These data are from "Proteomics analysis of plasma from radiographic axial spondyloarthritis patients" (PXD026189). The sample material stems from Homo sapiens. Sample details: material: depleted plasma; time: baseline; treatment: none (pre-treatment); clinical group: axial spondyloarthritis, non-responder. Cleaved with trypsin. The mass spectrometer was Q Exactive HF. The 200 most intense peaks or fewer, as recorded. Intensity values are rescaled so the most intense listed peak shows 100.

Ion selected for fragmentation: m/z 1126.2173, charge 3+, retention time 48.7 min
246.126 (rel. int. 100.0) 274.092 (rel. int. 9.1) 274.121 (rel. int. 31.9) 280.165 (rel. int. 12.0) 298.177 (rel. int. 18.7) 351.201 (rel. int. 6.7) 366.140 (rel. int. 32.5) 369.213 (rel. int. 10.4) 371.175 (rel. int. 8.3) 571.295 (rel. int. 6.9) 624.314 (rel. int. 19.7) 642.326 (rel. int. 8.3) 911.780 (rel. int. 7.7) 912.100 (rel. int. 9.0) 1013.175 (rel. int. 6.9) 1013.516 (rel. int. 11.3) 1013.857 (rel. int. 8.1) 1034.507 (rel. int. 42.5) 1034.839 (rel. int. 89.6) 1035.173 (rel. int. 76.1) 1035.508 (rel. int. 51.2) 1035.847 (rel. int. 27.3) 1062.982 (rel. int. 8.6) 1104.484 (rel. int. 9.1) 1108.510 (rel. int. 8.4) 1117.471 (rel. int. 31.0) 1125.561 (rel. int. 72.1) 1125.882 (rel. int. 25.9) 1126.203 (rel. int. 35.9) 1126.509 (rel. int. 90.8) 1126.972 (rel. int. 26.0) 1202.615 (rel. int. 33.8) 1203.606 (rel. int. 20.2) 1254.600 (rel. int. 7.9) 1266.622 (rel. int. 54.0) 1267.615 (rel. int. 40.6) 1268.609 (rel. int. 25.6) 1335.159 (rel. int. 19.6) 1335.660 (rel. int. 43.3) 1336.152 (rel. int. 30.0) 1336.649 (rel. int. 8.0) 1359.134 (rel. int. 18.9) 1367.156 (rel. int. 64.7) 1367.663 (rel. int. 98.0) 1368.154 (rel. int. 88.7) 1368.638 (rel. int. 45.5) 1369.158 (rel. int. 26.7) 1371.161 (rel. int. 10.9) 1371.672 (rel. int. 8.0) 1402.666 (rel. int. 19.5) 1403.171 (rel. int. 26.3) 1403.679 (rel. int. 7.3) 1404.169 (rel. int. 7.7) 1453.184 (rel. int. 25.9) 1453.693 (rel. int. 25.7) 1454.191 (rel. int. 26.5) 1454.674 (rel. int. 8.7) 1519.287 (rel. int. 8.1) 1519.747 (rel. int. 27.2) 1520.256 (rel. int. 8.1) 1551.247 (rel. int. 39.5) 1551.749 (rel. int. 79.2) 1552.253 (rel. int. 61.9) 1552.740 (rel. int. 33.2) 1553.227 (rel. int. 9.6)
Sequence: C(cam)LPVTAPENGKIVSSAM(ox)EPDREYHFGQAVR via the M+2 peak, about even
Observed mass: 3375.630 Da (M+2 peak)
Marked peaks: 1367.156: y24(2+); 1402.666: y25(2+); 1453.184: y26(2+); 1034.507: y28(3+); 274.121: b2; 371.175: b3; 571.295: b5; 642.326: b6; 1551.247: b28(2+); 1335.159: y24-CH4SO(2+); 624.314: b6-H2O; 246.126: a2; 280.165: internal PVT-H2O; 298.177: internal PVT; 369.213: internal PVTA; 1034.839: y28(3+)+i; 1035.173: y28(3+)+2i; 1035.508: y28(3+)+3i; 1335.660: y24-CH4SO(2+)+i; 1336.152: y24-CH4SO(2+)+2i; 1336.649: y24-CH4SO(2+)+3i; 1367.663: y24(2+)+i; 1368.154: y24(2+)+2i; 1403.171: y25(2+)+i; 1403.679: y25(2+)+2i; 1404.169: y25(2+)+3i; 1453.693: y26(2+)+i; 1454.191: y26(2+)+2i; 1551.749: b28(2+)+i; 1552.253: b28(2+)+2i